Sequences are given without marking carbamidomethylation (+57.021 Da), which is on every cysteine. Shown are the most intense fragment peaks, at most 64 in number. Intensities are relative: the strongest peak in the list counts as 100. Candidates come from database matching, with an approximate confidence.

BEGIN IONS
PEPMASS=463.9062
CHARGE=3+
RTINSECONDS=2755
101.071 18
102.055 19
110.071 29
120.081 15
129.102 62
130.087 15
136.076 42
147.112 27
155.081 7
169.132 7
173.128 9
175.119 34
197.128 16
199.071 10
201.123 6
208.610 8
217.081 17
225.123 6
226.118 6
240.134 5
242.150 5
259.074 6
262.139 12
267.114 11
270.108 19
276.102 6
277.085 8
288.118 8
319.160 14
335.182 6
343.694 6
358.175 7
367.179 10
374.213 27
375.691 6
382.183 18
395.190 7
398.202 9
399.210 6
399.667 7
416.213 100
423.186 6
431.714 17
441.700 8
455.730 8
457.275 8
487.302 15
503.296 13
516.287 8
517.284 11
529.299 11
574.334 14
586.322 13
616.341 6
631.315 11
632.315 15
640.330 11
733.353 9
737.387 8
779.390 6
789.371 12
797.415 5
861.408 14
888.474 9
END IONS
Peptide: KQSIEM[Oxidation]QLPGDK (prob. 99%)
Mods: oxidation on M6
Chemical formula: C58H100N16O21S
Bonds covered: 8 of 11
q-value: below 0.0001
Protein: Sucrase-isomaltase, intestinal (Mgam, A0A571BF69)
Species: Mus musculus
Fragment annotation: y1 at 147.112 | y2 at 262.139 | y3 at 319.160 | y4 at 416.213 | y4 2+ at 208.610 | y5 at 529.299 | b4 at 457.275 | b5 at 586.322 | b6 at 733.353 | b6 2+ at 367.179 | b7 at 861.408 | y1-H2O at 129.102 | y1-NH3 at 130.087 | y4-H2O at 398.202 | y6-NH3 at 640.330 | b2-NH3 at 240.134 | b2-H2O 2+ at 120.081 | b6-H2O 2+ at 358.175 | b7-CH4SO at 797.415 | internal PGD at 270.108 | Q immonium at 101.071 | E immonium at 102.055

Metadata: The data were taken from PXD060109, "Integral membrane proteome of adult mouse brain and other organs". Sample origin: Mus musculus. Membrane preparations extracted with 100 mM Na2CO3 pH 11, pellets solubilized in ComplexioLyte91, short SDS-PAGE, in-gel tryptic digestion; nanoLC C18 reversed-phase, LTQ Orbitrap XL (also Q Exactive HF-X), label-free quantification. The sample: genotype: wild type; material: intestine; extract: integral membrane fraction (carbonate-extracted); time: adult. Protein cleavage by trypsin.